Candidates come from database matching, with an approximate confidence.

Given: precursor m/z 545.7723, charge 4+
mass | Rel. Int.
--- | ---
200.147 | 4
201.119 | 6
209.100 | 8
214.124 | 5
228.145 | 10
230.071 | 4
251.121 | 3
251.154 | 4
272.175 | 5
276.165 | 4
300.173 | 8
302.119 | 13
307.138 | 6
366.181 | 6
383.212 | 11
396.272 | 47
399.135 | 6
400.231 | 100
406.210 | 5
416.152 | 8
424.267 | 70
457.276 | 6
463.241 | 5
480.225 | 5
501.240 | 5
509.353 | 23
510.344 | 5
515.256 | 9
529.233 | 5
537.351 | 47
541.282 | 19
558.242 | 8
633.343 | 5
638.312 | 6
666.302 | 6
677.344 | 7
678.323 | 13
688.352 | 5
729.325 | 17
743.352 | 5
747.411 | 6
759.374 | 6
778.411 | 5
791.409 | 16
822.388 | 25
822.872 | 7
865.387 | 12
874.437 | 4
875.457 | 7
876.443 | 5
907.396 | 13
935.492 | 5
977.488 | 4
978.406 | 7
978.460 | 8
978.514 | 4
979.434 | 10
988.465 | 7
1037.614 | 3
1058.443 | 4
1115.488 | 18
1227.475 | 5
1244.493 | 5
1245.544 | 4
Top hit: RAPVIWDNIHANDYDPQR
Est. probability: 99%
Close rivals: none found
Molecular formula: C96H142N30O29 | Calculated monoisotopic mass: 2179.0559 Da | Error: +1.9 ppm | Explained intensity: 53% | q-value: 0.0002 | Measured neutral mass: 2179.060 Da
Peak assignments:
| m/z | ion |
|---|---|
| 228.145 | b2+ |
| 272.175 | internal-IW-CO |
| 300.173 | internal-IW |
| 396.272 | a4+ |
| 400.231 | y3+ |
| 424.267 | b4+ |
| 509.353 | a5+ |
| 515.256 | y4+ |
| 537.351 | b5+ |
| 558.242 | y9++ |
| 678.323 | y5+ |
| 729.325 | y12++ |
| 907.396 | y7+ |
| 1115.488 | y9+ |

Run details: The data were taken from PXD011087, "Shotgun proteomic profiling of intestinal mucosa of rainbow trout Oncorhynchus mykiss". Taxon: Oncorhynchus mykiss. Sample details: material: posterior intestinal mucosa; treatment: Yersinia ruckeri biotype 2 (A7959-11) bath exposure; time: 3 days post exposure; extract: FASP tryptic digest. Proteins were cut into peptides with trypsin. These spectra were measured on TripleTOF 5600.